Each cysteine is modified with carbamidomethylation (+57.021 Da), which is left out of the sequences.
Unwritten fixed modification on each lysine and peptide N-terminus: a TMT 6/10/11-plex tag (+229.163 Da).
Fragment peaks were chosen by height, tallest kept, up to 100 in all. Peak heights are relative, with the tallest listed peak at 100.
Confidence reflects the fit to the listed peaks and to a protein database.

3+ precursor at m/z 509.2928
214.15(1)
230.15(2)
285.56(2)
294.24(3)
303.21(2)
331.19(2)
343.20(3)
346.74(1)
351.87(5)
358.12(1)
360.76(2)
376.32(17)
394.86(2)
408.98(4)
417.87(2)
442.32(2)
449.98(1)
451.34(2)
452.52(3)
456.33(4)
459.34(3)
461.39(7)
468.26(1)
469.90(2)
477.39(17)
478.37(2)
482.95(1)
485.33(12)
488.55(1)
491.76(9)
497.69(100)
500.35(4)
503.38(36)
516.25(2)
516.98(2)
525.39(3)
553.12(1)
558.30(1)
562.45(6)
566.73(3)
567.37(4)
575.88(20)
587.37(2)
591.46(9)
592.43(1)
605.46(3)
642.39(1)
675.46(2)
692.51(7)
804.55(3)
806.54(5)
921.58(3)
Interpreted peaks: y1+ = 376.32 | y2+ = 477.39 | y3+ = 605.46 | y5++ = 417.87 | b2+ = 478.37 | b3+ = 591.46 | b4+ = 692.51 | b5+ = 806.54 | b6+ = 921.58 | b8++ = 575.88 | y4-H2O++ = 351.87 | y5-H2O++ = 408.98 | p-H2O+++ = 503.38 | b3+ iso1 = 592.43
Ranked matches:
#1 TFLTNDQTK	99%
Modified residues: only the fixed ones | Formula: C62[13C]8H114N14[15N]2O21 | Monoisotopic mass: 1524.8554 Da | Intensity explained: 39% | Cleavages seen: 7 of 8 | Observed mass: 1524.857 Da

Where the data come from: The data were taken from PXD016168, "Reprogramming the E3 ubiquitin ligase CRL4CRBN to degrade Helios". Sample species: Homo sapiens. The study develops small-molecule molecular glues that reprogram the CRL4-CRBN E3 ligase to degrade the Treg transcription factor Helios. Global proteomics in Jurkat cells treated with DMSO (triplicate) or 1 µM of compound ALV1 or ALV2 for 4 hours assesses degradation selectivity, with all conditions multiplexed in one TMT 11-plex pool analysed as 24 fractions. The sample: run type: fraction series; strain: Jurkat; material: cells; health: T-cell acute lymphoblastic leukemia cell line; time: 4 hours; tmt channels: vehicle (DMSO) x3, ALV1 1 µM, ALV2 1 µM; fraction: 21. Digest: trypsin. Spectra were acquired by CID fragmentation; the instrument was Orbitrap Fusion Lumos. Expect fragment mass errors of up to 0.5 m/z.